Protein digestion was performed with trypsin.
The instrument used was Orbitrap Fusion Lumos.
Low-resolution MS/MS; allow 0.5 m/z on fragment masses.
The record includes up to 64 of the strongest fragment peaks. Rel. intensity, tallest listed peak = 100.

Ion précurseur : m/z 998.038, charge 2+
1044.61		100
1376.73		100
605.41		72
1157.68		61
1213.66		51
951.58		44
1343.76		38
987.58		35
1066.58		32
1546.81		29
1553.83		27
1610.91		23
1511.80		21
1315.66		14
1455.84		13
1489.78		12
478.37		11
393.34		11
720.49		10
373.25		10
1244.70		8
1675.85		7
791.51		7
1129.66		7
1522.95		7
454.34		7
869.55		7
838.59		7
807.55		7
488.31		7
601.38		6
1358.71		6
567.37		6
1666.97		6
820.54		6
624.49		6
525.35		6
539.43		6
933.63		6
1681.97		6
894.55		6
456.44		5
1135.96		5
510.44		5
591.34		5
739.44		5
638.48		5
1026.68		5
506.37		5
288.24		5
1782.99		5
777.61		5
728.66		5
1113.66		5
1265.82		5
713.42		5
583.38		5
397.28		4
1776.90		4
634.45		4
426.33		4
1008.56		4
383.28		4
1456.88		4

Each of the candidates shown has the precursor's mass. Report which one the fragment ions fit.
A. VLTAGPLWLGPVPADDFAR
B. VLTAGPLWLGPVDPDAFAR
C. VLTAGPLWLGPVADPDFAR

Candidate C: VLTAGPLWLGPVADPDFAR. b and y ions matched in the spectrum: 17 for A, 17 for B and 19 for C.

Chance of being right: 99%
Fragment matches: 393.34 -> y3 | 539.43 -> b6 | 605.41 -> y5 | 624.49 -> a7 | 634.45 -> b7-H2O | 720.49 -> y6 | 777.61 -> y14²⁺ | 791.51 -> y7 | 820.54 -> b8-H2O | 838.59 -> b8 | 933.63 -> b9-H2O | 951.58 -> b9 | 987.58 -> y9 | 1008.56 -> b10 | 1026.68 -> y10-H2O | 1044.61 -> y10 | 1157.68 -> y11 | 1343.76 -> y12 | 1553.83 -> y14 | 1610.91 -> y15 | 1681.97 -> y16 | 1782.99 -> y17